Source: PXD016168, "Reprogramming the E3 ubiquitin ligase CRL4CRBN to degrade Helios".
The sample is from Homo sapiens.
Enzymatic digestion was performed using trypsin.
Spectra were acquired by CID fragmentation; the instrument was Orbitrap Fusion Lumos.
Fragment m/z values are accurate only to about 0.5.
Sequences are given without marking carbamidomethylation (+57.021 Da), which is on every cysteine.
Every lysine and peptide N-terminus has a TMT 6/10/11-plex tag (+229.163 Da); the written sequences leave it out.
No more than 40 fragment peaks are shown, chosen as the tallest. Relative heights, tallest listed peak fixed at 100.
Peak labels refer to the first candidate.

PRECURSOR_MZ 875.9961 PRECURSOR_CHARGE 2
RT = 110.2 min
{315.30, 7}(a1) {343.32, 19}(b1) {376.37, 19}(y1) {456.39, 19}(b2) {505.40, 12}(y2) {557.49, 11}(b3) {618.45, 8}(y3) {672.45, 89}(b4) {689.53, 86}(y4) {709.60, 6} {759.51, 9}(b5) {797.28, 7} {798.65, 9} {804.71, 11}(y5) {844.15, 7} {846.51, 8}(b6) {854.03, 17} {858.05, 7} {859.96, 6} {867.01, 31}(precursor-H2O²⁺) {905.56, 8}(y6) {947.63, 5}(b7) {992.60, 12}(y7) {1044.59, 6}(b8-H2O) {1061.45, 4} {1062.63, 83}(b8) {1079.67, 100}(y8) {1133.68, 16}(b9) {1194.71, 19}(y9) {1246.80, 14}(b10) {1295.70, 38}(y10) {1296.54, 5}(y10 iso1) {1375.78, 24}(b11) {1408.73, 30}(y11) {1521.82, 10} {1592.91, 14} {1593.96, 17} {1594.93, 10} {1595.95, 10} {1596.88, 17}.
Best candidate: LLTDSSTDALEK
How sure: secure
Could also be: -
Modified residues: only the fixed ones
Elemental formula: C70[13C]8H133N15[15N]2O27
Theoretical neutral mass: 1749.9766 Da
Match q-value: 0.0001
Protein match: Probable helicase senataxin (SETX, Q7Z333)
Protein positions: 746-757
Organism: Homo sapiens